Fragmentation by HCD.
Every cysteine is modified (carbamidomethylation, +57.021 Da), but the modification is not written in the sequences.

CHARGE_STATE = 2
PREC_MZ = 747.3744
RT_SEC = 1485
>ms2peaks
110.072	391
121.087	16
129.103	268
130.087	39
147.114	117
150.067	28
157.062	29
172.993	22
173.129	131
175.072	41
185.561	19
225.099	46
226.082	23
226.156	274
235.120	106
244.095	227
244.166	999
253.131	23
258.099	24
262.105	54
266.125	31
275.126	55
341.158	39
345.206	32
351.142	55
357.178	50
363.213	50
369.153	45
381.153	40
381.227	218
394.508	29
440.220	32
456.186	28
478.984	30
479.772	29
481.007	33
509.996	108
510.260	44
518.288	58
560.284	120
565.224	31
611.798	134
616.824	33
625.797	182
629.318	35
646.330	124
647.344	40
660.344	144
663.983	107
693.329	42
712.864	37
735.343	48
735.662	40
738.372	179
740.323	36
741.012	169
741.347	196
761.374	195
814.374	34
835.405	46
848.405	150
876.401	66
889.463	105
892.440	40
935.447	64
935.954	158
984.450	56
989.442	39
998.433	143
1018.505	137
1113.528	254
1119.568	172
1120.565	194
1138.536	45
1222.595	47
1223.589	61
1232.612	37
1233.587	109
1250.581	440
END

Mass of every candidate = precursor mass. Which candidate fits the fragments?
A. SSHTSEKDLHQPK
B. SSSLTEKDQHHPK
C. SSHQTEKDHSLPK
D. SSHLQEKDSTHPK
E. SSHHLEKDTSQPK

Final answer: B, SSSLTEKDQHHPK.

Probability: 99%
Marked peaks: 147.114 -> y1, 244.166 -> y2, 381.227 -> y3, 518.288 -> y4, 761.374 -> y6, 889.463 -> y7, 1018.505 -> y8, 1119.568 -> y9, 560.284 -> y9^2+, 616.824 -> y10^2+, 660.344 -> y11^2+, 175.072 -> b2, 262.105 -> b3, 848.405 -> b8, 1113.528 -> b10, 1250.581 -> b11, 625.797 -> b11^2+, 129.103 -> y1-18, 130.087 -> y1-17, 226.156 -> y2-18, 363.213 -> y3-18, 629.318 -> y5-17, 157.062 -> b2-18, 244.095 -> b3-18, 357.178 -> b4-18, 1222.595 -> a11, 738.372 -> parent-18^2+, 235.120 -> int. HP, 266.125 -> int. QH, 275.126 -> int. HH, 381.153 -> int. DQH, 110.072 -> immonium H, 1120.565 -> y9 M+1, 1223.589 -> a11 M+1